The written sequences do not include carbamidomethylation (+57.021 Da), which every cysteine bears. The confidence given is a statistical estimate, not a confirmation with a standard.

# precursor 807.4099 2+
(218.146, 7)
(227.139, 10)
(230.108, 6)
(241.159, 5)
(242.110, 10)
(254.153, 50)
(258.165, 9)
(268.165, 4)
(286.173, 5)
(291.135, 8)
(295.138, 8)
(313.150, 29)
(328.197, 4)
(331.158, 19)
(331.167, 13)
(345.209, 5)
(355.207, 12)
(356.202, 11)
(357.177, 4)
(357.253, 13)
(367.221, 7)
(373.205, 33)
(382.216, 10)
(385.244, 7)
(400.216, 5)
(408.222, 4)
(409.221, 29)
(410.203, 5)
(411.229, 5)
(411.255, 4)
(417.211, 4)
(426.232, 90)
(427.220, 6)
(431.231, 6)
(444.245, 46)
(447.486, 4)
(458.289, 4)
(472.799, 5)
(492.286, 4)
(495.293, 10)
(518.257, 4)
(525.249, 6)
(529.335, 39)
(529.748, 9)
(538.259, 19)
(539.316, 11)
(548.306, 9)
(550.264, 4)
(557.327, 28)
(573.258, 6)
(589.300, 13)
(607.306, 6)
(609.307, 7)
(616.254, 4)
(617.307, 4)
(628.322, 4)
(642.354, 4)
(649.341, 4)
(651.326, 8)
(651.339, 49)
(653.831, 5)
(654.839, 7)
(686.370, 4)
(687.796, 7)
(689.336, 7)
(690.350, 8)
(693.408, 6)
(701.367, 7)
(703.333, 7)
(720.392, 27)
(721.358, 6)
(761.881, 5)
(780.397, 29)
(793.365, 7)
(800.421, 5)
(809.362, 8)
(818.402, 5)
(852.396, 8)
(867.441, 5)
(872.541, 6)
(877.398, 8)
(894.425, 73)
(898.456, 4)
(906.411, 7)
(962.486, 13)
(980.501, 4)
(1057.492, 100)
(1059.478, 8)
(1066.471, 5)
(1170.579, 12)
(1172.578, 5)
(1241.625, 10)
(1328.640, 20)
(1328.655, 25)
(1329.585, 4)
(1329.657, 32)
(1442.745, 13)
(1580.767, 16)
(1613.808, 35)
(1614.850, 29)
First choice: TAISAIYNELEYAR
P(correct): 0.99
Elemental formula: C72H112N18O24 | Monoisotopic mass: 1612.8097 Da | Precursor mass error: -2.7 ppm | Explained intensity: 53% | Bonds covered: 10 of 13 | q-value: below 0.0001 | Organism: Saccharomyces cerevisiae | Residues the ladder does not order: T1-A2, Y12-R14
Peaks accounted for: 268.165 b3-H2O, 286.173 b3, 357.177 internal NEL, 373.205 b4, 385.244 internal ISAI, 409.221 y3, 426.232 b5-H2O, 444.245 b5, 529.335 a6, 538.259 y4, 539.316 b6-H2O, 557.327 b6, 651.339 y5, 720.392 b7, 721.358 y12(2+), 780.397 y6, 877.398 y7-NH3, 894.425 y7, 1057.492 y8, 1170.579 y9, 1241.625 y10, 1328.655 y11, 1329.657 y11 13C, 1613.808 p

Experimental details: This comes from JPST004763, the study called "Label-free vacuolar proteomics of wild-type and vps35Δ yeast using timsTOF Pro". This one is from Saccharomyces cerevisiae. Isolated vacuoles digested with the iST kit; label-free DDA-PASEF on a timsTOF Pro; searched against UniProt yeast with PEAKS Studio X at 1% FDR. Sample conditions: strain: BY4741; material: isolated vacuoles; genotype: vps35 deletion; time: stationary phase. The protein sample was treated with trypsin for digestion. Measurements were performed with timsTOF Pro as the instrument.